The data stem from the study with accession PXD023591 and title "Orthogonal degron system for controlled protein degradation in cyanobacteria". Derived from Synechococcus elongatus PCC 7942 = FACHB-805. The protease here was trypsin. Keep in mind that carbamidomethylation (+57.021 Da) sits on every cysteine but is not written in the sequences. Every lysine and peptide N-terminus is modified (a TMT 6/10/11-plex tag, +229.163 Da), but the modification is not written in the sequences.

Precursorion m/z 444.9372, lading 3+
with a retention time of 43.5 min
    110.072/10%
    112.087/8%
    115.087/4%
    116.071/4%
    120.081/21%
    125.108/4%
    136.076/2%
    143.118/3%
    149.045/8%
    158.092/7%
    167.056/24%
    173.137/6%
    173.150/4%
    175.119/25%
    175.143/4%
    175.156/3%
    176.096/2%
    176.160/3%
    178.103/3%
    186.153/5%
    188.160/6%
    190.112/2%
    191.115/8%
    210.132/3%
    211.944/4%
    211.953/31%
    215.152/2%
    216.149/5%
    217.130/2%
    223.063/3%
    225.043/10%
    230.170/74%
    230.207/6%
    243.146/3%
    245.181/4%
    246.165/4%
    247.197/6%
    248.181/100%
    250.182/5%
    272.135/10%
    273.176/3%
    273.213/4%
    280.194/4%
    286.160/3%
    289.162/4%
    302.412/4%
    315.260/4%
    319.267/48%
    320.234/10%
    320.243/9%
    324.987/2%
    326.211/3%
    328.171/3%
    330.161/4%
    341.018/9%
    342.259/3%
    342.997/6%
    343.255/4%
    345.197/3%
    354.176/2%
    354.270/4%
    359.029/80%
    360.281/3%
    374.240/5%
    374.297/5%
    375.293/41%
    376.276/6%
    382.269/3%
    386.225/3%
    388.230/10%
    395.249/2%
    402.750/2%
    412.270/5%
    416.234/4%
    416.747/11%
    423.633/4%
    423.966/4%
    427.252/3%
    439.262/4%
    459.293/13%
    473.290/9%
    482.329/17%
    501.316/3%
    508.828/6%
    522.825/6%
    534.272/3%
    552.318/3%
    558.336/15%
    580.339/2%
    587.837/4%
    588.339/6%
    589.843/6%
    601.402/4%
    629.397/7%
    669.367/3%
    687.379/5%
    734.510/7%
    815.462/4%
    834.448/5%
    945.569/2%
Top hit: LRFEGLVNR (99%)
Mass error: +1.6 ppm
Bond coverage: 8 of 8
Neutral mass: 1331.790 Da
Order not shown by the fragments: none
Matched peaks:
| m/z | ion |
|---|---|
| 112.09 | immonium R-NH3 |
| 120.08 | immonium F |
| 158.09 | y1-NH3 |
| 175.12 | y1 |
| 230.17 | intact tag |
| 250.18 | b2^2 |
| 272.14 | y2-NH3 |
| 289.16 | y2 |
| 315.26 | a1 |
| 343.26 | b1 |
| 388.23 | y3 |
| 416.75 | b5^2 |
| 439.26 | prec-NH3^3 |
| 473.29 | b6^2 |
| 482.33 | b2-NH3 |
| 501.32 | y4 |
| 522.83 | b7^2 |
| 558.34 | y5 |
| 629.40 | b3-NH3 |
| 669.37 | y6-H2O |
| 687.38 | y6 |
| 815.46 | b5-NH3 |
| 834.45 | y7 |
| 945.57 | b6 |